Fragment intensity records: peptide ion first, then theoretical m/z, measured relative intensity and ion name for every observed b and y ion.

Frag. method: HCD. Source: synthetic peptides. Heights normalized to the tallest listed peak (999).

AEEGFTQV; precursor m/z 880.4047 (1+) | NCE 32
201.087:999 [b2] 246.145:480 [y2] 330.130:290 [b3] 347.193:579 [y3] 387.151:480 [b4] 494.261:60 [y4]
534.219:320 [b5] 551.282:40 [y5] 635.267:230 [b6] 680.325:30 [y6] 763.326:70 [b7]

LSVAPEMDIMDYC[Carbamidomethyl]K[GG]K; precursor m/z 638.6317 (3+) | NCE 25
147.113:40 [y1] 201.123:150 [b2] 300.192:70 [b3] 356.676:20 [y4++] 371.229:80 [b4] 389.251:20 [y2]
479.710:30 [y6++] 549.281:40 [y3] 597.324:10 [b6] 659.285:20 [y9++] 712.345:60 [y4] 723.807:20 [y10++]
772.333:999 [y11++] 807.852:420 [y12++] 827.372:150 [y5] 843.392:60 [b8] 857.386:150 [y13++] 900.902:130 [y14++]
956.476:30 [b9] 958.412:160 [y6] 1071.496:40 [y7] 1186.523:40 [y8] 1202.543:10 [b11] 1317.564:30 [y9]
1543.659:10 [y11]

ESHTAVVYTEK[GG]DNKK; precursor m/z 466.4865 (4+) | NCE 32
147.113:140 [y1] 195.129:10 [y3++] 263.616:20 [b5++] 275.208:50 [y2] 354.141:50 [b3] 373.711:50 [y5++]
380.528:20 [y8+++] 389.251:150 [y3] 413.551:20 [y9+++] 438.233:100 [y6++] 455.188:80 [b4] 488.757:729 [y7++]
504.278:140 [y4] 526.226:330 [b5] 570.288:999 [y8++] 619.822:290 [y9++] 625.294:390 [b6] 669.357:30 [y10++]
724.362:50 [b7] 746.416:230 [y5] 875.458:240 [y6] 976.506:290 [y7] 1139.569:50 [y8]

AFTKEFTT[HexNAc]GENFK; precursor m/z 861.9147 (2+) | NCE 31
147.113:290 [y1] 219.113:999 [b2] 294.181:330 [y2] 320.160:350 [b3] 408.224:220 [y3] 413.211:200 [b7++]
577.298:779 [b5] 594.288:839 [y5] 724.366:260 [b6]

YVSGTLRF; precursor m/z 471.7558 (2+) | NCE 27
166.086:20 [y1] 263.139:140 [b2] 350.171:10 [b3] 435.271:10 [y3] 536.319:20 [y4] 593.341:70 [y5]
680.373:999 [y6] 779.441:70 [y7]

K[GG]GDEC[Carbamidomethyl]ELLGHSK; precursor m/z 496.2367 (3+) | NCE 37
147.113:130 [y1] 234.145:370 [y2] 271.158:100 [y5++] 300.167:70 [b2] 327.700:40 [y6++] 371.204:360 [y3]
415.194:210 [b3] 417.158:30 [b6++] 428.225:989 [y4] 541.309:999 [y5] 544.236:330 [b4] 654.393:430 [y6]
704.267:300 [b5] 783.436:150 [y7] 833.309:380 [b6] 943.467:40 [y8] 946.393:90 [b7]

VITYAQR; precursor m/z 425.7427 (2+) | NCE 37
175.119:270 [y1] 213.160:140 [b2] 303.178:40 [y2] 374.215:210 [y3] 537.278:230 [y4] 638.326:999 [y5]
751.410:130 [y6]

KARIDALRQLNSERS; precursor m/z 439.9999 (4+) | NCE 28
239.616:10 [y4++] 262.151:20 [y2] 292.679:20 [b5++] 391.194:30 [y3] 478.226:110 [y4] 495.260:30 [y8++]
519.953:50 [y13+++] 543.632:999 [y14+++] 551.802:30 [y9++] 583.362:10 [b10++] 587.320:140 [y10++] 592.269:40 [y5]
644.834:20 [y11++]

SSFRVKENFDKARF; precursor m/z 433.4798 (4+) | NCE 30
166.086:380 [y1] 175.071:120 [b2] 239.624:30 [b4++] 261.163:80 [y4++] 318.677:40 [y5++] 322.187:60 [y2]
392.211:120 [y6++] 393.224:390 [y3] 417.727:60 [b7++] 449.233:100 [y7++] 470.593:220 [y11+++] 478.241:50 [b4]
513.754:120 [y8++] 519.616:909 [y12+++] 521.319:260 [y4] 548.627:999 [y13+++] 577.801:40 [y9++] 605.796:70 [b10++]
636.346:240 [y5] 783.415:60 [y6]

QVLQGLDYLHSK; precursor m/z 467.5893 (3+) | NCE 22
147.113:50 [y1] 186.106:20 [y3++] 228.134:110 [b2] 234.145:90 [y2] 242.648:10 [y4++] 324.179:250 [y5++]
341.218:90 [b3] 371.204:130 [y3] 381.693:190 [y6++] 438.235:70 [y7++] 466.745:999 [y8++] 484.288:150 [y4]
526.298:150 [b5] 530.775:420 [y9++] 587.317:629 [y10++] 627.828:60 [b11++] 636.851:60 [y11++] 639.382:10 [b6]
647.351:210 [y5] 754.409:40 [b7] 762.378:490 [y6] 875.462:20 [y7] 917.473:10 [b8] 932.484:170 [y8]

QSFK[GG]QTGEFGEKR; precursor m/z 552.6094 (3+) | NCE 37
175.119:420 [y1] 216.098:40 [b2] 245.143:80 [y4++] 303.214:509 [y2] 318.677:390 [y5++] 363.166:70 [b3]
383.198:30 [y6++] 411.709:120 [y7++] 432.257:90 [y3] 462.233:170 [y8++] 489.278:999 [y4] 526.262:90 [y9++]
605.304:40 [b4] 636.346:999 [y5] 647.331:40 [y10++] 765.389:320 [y6] 822.410:709 [y7] 923.458:490 [y8]
1051.517:180 [y9]

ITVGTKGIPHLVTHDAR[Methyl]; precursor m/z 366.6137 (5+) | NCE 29
189.135:130 [y1] 215.139:60 [b2] 256.632:210 [y4++] 260.172:999 [y2] 307.156:200 [y5++] 321.510:70 [y8+++]
353.861:260 [y9+++] 356.690:130 [y6++] 375.199:340 [y3] 413.233:200 [y7++] 453.261:80 [y12+++] 481.762:300 [y8++]
486.944:20 [y13+++] 502.798:50 [b10++] 505.951:260 [y14+++] 512.258:220 [y4] 530.288:769 [y9++] 613.305:689 [y5]
615.341:180 [y11++] 679.389:100 [y12++] 712.374:669 [y6] 825.458:450 [y7] 962.517:70 [y8] 1059.569:60 [y9]

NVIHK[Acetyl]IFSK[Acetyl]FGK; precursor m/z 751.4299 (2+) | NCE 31
147.113:110 [y1] 204.134:320 [y2] 214.119:659 [b2] 327.203:160 [b3] 351.203:340 [y3] 464.262:210 [b4]
521.308:120 [y4] 588.332:999 [y9++] 608.340:220 [y5] 634.367:340 [b5] 644.874:380 [y10++] 649.866:40 [b10++]
694.408:40 [y11++] 747.451:260 [b6] 755.409:390 [y6] 868.493:519 [y7] 894.520:170 [b7] 981.552:80 [b8]
1038.598:699 [y8] 1151.657:70 [b9] 1175.657:699 [y9] 1288.741:200 [y10] 1298.726:70 [b10] 1355.747:40 [b11]

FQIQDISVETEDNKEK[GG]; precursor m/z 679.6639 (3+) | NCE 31
261.156:240 [y1] 276.134:999 [b2] 389.218:140 [b3] 390.198:70 [y2] 489.230:70 [y7++] 517.277:90 [b4]
518.293:180 [y3] 553.752:30 [y8++] 603.286:30 [y9++] 632.336:380 [y4] 646.802:30 [y10++] 745.388:120 [b6]
747.363:480 [y5] 824.397:40 [b14++] 824.887:70 [y13++] 832.420:90 [b7] 876.406:290 [y6] 881.429:100 [y14++]
931.488:40 [b8] 945.458:40 [y15++] 977.453:490 [y7] 1106.496:320 [y8] 1205.564:90 [y9] 1292.596:150 [y10]
1405.681:20 [y11] 1520.708:30 [y12]